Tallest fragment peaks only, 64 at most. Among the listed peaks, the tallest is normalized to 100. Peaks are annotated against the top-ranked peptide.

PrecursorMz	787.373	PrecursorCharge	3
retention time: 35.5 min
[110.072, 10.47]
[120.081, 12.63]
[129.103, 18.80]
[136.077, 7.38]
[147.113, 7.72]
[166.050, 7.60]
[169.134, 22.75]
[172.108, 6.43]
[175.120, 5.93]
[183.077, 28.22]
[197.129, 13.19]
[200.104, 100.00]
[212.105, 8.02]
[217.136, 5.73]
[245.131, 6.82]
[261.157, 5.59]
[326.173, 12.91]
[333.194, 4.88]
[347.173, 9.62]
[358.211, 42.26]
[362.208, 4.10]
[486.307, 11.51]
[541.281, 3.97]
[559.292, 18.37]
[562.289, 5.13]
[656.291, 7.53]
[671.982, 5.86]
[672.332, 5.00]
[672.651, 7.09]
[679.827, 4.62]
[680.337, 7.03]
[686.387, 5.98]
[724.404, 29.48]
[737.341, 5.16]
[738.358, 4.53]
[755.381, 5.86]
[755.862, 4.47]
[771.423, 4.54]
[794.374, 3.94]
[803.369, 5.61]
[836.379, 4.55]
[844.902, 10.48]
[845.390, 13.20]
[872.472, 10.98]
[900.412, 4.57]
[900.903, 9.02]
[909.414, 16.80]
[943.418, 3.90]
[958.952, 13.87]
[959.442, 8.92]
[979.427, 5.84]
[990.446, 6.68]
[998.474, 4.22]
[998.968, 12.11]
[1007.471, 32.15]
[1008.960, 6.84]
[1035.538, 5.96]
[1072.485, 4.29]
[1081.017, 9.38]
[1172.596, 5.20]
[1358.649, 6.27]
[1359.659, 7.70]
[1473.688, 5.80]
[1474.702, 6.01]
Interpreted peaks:
ion	m/z
y1 +K	147.113
y2 +N	261.157
y3 +P	358.211
y4 +K	486.307
y6 +AE	686.387
y7 +W	872.472
y8 +Y	1035.538
y9 +H	1172.596
y11 +GE	1358.649
y11^2	679.827
y12 +N[Deamidated]	1473.688
y12^2	737.341
y13^2 +N	794.374
y14^2 +T	844.902
y15^2 +E	909.414
y16^2 +V	958.952
y17^2 +P	1007.471
y17^3	671.982
y18^2 +F	1081.017
b2 +AQ	200.104
b3 +F	347.173
b6 +PVE	672.332
y1-H2O	129.103
y14-NH3^2	836.379
y15-H2O^2	900.412
y15-NH3^2	900.903
y17-H2O^2	998.474
y17-NH3^2	998.968
y18-NH3^2	1072.485
b2-NH3	183.077
b7-H2O	755.381
a2	172.108
int(PV-CO)	169.134
int(PV)	197.129
int(PN)	212.105
int(FP-CO)	217.136
int(FP)	245.131
int(PVE)	326.173
int(PVETNN[Deamidated])	656.291
H immonium	110.072
F immonium	120.081
Y immonium	136.077
y11+i	1359.659
y12+i	1474.702
Match: AQFPVETNN[Deamidated]GEHYWAEKPNK, probability 98%
Modified residues: deamidation on N9
Formula: C106H150N28O34
Matched intensity: 77%
Bonds covered: 16 of 19
Source protein: Carnitine O-acetyltransferase, mitochondrial (CAT2, P32796)
Observed mass: 2359.097 Da
Stretches of unproven order: A1-Q2, G10-E11, A15-E16

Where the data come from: Taxonomy: Saccharomyces cerevisiae. Conditions of this sample: material: mitochondria; genotype: fmp40 deletion; method: Orbitrap Exploris 480, DDA positive mode. The peptides result from digestion with trypsin. Fragmented using HCD.